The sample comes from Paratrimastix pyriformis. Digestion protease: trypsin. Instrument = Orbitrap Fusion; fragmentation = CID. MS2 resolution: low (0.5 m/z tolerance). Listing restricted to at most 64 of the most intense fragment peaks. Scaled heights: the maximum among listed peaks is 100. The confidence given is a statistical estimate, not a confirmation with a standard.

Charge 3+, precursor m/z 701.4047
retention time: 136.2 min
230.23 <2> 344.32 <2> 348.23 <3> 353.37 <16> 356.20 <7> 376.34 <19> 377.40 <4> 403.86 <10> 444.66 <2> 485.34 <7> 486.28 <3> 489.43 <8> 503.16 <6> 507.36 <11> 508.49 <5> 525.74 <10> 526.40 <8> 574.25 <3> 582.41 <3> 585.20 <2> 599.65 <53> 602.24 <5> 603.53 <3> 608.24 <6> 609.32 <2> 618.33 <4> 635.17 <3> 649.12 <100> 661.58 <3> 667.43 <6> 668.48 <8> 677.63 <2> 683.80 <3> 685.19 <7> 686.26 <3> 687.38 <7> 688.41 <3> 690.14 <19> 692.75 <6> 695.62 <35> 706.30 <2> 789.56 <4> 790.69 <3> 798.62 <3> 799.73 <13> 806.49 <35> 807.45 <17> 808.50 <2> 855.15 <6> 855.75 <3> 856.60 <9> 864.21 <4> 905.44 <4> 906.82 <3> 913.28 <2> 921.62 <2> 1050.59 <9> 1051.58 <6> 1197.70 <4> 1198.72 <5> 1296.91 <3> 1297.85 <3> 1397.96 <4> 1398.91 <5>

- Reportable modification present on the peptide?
  Yes, specifically a TMT 6/10/11-plex tag on the N-terminus and a TMT 6/10/11-plex tag on K15.

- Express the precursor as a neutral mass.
  2101.192 Da, where the mass equals 3 times (m/z − 1.00728).

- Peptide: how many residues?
  A total of 15 residues.

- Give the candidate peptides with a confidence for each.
  [TMT6plex]-LAAPIPEEFVTPTMK[TMT6plex] (prob. 0.99)

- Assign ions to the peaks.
  353.37 y4^2+, 376.34 y1, 377.40 y1 13C, 403.86 y5^2+, 485.34 b3, 489.43 y2-H2O, 507.36 y2, 508.49 y2 13C, 525.74 b8^2+, 582.41 b4, 599.65 b9^2+, 649.12 b10^2+, 687.38 y4-H2O, 798.62 b13^2+, 806.49 y5, 807.45 y5 13C, 921.62 b7, 1050.59 b8, 1051.58 b8 13C, 1197.70 b9, 1296.91 b10

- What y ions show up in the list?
  y1, y2, y4 and y5.

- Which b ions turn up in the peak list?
  b3, b4, b7, b8, b9, b10 and b13.

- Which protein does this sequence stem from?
  Long chain acyl-CoA synthetase 7 (PAPYR_4193, A0ABQ8UP42), residues 924 to 938.

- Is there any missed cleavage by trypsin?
  No, none.